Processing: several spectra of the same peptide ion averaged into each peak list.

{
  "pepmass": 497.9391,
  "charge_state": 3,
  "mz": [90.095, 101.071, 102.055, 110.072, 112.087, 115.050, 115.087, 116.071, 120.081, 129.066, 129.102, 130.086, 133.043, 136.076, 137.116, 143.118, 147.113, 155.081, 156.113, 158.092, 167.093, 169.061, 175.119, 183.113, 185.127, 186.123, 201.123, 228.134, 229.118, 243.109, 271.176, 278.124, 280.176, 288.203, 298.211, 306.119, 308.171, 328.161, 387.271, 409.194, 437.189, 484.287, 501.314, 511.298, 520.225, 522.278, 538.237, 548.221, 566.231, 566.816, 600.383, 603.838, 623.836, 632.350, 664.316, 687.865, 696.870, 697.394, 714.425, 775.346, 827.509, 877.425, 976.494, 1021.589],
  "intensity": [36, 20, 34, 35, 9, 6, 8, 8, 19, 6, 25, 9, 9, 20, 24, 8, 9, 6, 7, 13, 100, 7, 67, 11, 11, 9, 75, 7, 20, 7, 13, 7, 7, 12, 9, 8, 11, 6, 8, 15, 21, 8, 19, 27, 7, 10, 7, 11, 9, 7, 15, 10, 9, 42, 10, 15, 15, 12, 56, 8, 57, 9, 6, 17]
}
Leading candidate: VEGGQH(cam)LNVNVLR (0.99)
PTMs: carbamidomethylation on H6; Molecular formula: C63H106N22O20; From protein: Autonomous glycyl radical cofactor (grcA, P68066); Protein positions: 67-79; Organism: Escherichia coli
Assigned peaks: immonium Q at 101.07, immonium E at 102.06, immonium H at 110.07, immonium R-NH3 at 112.09, int(GG) at 115.05, y1-NH3+ at 158.09, y1+ at 175.12, a2+ at 201.12, int(LN) at 228.13, b2+ at 229.12, int(GGQ) at 243.11, y2-NH3+ at 271.18, int(H(cam)L-CO) at 280.18, y2+ at 288.20, int(H(cam)L) at 308.17, int(NVN) at 328.16, y3+ at 387.27, int(GGQH(cam)) at 437.19, y4-NH3+ at 484.29, y4+ at 501.31, y8++ at 511.30, y9-NH3++ at 566.82, y5+ at 600.38, y10++ at 603.84, y11-NH3++ at 623.84, y11++ at 632.35, y12-H2O++ at 687.87, y12++ at 696.87, y6-NH3+ at 697.39, y6+ at 714.43, y7+ at 827.51, y8+ at 1021.59

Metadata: Biological source: Escherichia coli. Note that fragmentation was by HCD.